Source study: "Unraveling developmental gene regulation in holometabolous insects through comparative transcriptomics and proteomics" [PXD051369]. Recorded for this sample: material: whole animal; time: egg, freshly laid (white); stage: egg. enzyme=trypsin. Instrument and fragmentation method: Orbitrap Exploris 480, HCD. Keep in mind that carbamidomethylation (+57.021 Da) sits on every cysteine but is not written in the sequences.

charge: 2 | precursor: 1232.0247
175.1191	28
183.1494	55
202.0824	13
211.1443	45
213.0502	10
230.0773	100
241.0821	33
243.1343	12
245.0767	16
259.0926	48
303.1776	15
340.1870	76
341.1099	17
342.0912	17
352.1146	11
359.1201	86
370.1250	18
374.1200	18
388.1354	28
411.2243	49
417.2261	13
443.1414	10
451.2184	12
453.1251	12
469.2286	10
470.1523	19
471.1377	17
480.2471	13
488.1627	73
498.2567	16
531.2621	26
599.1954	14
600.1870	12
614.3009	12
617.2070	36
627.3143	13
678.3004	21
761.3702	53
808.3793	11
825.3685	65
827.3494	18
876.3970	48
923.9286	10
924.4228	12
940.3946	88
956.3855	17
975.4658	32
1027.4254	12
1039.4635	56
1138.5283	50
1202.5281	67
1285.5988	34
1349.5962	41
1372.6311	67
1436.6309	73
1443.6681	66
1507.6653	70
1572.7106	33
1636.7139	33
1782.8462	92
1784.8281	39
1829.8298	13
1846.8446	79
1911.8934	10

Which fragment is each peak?
175.1191 -> y1 +R, 303.1776 -> y2 +Q, 531.2621 -> y4 +NN, 678.3004 -> y5 +M[+15.9949], 825.3685 -> y6 +F, 940.3946 -> y7 +D, 1039.4635 -> y8 +V, 1202.5281 -> y9 +Y, 1349.5962 -> y10 +F, 1436.6309 -> y11 +S, 1507.6653 -> y12 +A, 1636.7139 -> y13 +E, 1846.8446 -> y15 +PL, 923.9286 -> y15++, 230.0773 -> b2 +ND, 359.1201 -> b3 +E, 488.1627 -> b4 +E, 617.2070 -> b5 +E, 827.3494 -> b7 +PL, 956.3855 -> b8 +E, 1027.4254 -> b9 +A, 614.3009 -> y5-CH4SO, 761.3702 -> y6-CH4SO, 876.3970 -> y7-CH4SO, 975.4658 -> y8-CH4SO, 1138.5283 -> y9-CH4SO, 1285.5988 -> y10-CH4SO, 1372.6311 -> y11-CH4SO, 1443.6681 -> y12-CH4SO, 1572.7106 -> y13-CH4SO, 1782.8462 -> y15-CH4SO, 1829.8298 -> y15-NH3, 1911.8934 -> y16-CH4SO, 213.0502 -> b2-NH3, 341.1099 -> b3-H2O, 342.0912 -> b3-NH3, 470.1523 -> b4-H2O, 471.1377 -> b4-NH3, 599.1954 -> b5-H2O, 202.0824 -> a2, 183.1494 -> int(PL-CO), 211.1443 -> int(PL), 241.0821 -> int(EE-H2O), 243.1343 -> int(LE), 245.0767 -> int(DE), 259.0926 -> int(EE), 340.1870 -> int(EPL), 370.1250 -> int(EEE-H2O), 374.1200 -> int(DEE), 388.1354 -> int(EEE), 411.2243 -> int(PLEA), 469.2286 -> int(EEPL), 498.2567 -> int(PLEAS), 924.4228 -> y15++ 13C

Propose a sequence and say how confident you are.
{"NDEEEPLEASFYVDFM[+15.9949]NNQR": "99%"}